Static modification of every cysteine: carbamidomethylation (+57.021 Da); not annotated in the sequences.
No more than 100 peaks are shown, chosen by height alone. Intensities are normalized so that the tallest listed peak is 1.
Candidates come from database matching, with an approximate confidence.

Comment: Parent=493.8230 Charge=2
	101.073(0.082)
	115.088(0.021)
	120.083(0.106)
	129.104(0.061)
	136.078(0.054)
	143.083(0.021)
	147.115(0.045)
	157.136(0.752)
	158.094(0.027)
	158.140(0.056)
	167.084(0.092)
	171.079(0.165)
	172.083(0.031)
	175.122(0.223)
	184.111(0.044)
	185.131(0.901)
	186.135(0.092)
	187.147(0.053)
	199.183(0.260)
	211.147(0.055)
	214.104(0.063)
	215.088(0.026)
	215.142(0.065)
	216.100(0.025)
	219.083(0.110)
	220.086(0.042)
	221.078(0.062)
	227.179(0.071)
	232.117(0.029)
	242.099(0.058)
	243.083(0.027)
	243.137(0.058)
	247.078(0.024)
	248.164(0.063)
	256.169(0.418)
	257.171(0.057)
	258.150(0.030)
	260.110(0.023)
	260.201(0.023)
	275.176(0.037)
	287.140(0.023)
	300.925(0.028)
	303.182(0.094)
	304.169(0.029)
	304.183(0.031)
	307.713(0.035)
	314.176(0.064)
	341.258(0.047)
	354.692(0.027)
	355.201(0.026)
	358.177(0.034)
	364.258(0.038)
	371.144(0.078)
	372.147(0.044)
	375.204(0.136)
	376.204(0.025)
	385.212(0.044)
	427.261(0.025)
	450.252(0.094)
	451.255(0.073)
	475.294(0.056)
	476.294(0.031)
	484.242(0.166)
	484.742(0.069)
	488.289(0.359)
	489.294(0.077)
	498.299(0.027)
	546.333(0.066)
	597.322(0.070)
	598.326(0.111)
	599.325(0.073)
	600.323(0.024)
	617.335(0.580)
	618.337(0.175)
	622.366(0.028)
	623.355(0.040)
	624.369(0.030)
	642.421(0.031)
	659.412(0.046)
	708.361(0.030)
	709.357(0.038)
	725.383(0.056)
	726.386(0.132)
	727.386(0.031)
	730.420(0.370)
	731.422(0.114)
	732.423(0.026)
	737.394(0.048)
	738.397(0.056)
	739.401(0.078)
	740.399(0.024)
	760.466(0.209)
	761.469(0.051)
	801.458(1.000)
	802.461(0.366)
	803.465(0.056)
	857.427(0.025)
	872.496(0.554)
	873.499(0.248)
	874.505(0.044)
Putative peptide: IITIASIQK
Match probability: 0.90
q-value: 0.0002
Source protein: Chromosomal replication initiator protein DnaA (dnaA, A0A1D2KLJ2)
Residues: 353-361
Observed mass: 985.631 Da
Residues the ladder does not order: S6-I7
Matched peaks: 101.073 imm Q, 129.104 y1-H2O, 147.115 y1, 199.183 a2, 227.179 b2, 258.150 y2-NH3, 275.176 y2, 475.294 y4, 476.294 y4 iso1, 546.333 y5, 659.412 y6, 760.466 y7, 761.469 y7 iso1
Probable second peptide in the scan: IAALELAER, charge 2, m/z 493.29; its peaks: 175.122 y1, 185.131 b2, 256.169 b3, 304.169 y2, 375.204 y3, 488.289 y4, 498.299 b5, 617.335 y5, 730.420 y6, 801.458 y7, 872.496 y8

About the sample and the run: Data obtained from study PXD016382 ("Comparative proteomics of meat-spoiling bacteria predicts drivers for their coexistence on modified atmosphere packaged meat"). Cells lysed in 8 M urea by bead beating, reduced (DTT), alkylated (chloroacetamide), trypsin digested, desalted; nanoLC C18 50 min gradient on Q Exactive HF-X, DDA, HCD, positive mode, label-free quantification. Conditions of this sample: material: bacterial cells; medium: meat simulation medium; time: exponential growth phase. Protease for the digest: trypsin. Tandem mass spectra were obtained on Q Exactive HF-X by means of HCD fragmentation.